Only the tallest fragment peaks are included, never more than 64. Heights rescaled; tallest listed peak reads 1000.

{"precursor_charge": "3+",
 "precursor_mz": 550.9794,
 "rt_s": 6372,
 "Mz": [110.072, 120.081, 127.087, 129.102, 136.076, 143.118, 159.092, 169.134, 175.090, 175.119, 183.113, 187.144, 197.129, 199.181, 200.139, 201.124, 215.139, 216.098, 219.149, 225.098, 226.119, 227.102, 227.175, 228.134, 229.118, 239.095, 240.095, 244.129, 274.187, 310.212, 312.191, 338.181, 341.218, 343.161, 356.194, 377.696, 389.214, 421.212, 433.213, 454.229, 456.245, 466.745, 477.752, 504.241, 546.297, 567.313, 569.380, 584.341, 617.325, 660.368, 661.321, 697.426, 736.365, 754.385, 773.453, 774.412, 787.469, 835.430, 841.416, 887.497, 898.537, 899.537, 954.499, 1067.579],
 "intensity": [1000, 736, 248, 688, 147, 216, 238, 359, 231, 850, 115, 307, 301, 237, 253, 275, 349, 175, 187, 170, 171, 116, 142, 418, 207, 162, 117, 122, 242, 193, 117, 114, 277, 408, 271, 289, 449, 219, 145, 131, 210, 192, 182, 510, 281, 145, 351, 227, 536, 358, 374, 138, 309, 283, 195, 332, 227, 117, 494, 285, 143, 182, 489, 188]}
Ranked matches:
1. KDINLILSHIDVDR, 99%
Monoisotopic mass: 1649.9101 Da; Explained intensity: 42%; Order taken from the database: K1-D2, I3-L5, V12-D13
Fragment annotation:
  110.072 immonium H
  175.119 y1
  226.119 b2-H2O
  227.102 b2-NH3
  244.129 b2
  338.181 int(LSH)
  341.218 int(INL)
  343.161 int(DIN)
  377.696 y6++
  389.214 y3
  421.212 y7++
  454.229 b4-NH3
  456.245 int(DINL)
  477.752 y8++
  504.241 y4
  567.313 b5-NH3
  584.341 b5
  617.325 y5
  697.426 b6
  754.385 y6
  841.416 y7
  954.499 y8
  1067.579 y9

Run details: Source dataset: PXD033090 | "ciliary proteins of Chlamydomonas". Sample from Chlamydomonas reinhardtii. Recorded for this sample: strain: 21gr (CC-1690, mt+); genotype: wild type; material: cilia. Protease for the digest: trypsin. MS/MS on Q Exactive HF, fragmentation by HCD.